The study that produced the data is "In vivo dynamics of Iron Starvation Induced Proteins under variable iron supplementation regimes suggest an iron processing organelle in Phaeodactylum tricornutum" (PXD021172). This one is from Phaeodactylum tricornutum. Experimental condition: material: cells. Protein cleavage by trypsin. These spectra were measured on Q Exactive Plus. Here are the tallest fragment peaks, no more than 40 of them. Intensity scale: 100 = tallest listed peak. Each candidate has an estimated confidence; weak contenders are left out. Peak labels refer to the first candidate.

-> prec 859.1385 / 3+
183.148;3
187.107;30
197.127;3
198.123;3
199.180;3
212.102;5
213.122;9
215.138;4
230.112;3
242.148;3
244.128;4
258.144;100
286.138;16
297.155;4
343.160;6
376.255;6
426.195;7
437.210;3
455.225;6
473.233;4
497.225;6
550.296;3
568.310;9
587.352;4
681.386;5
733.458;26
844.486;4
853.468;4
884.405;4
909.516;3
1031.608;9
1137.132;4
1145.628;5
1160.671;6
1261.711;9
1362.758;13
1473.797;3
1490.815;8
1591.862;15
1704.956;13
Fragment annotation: 376.255 (y3); 733.458 (y6); 1160.671 (y10); 1261.711 (y11); 1362.758 (y12); 1490.815 (y13); 1591.862 (y14); 1704.956 (y15); 909.516 (y16 2+); 1145.628 (y22 2+); 286.138 (b2); 343.160 (b3); 844.486 (y7-NH3); 1473.797 (y13-NH3); 426.195 (b4-H2O); 258.144 (a2); 197.127 (int TI-H2O); 212.102 (int TQ-H2O); 215.138 (int TI); 230.112 (int TQ); 242.148 (int LQ); 244.128 (int TAA); 587.352 (int PFLTK)
Leading candidate: [+57.0215]-DIGTAAATILTQTTEGLQPFLTKK (0.50) or D[+57.0215]IGTAAATILTQTTEGLQPFLTKK (0.20) or none of these (0.30)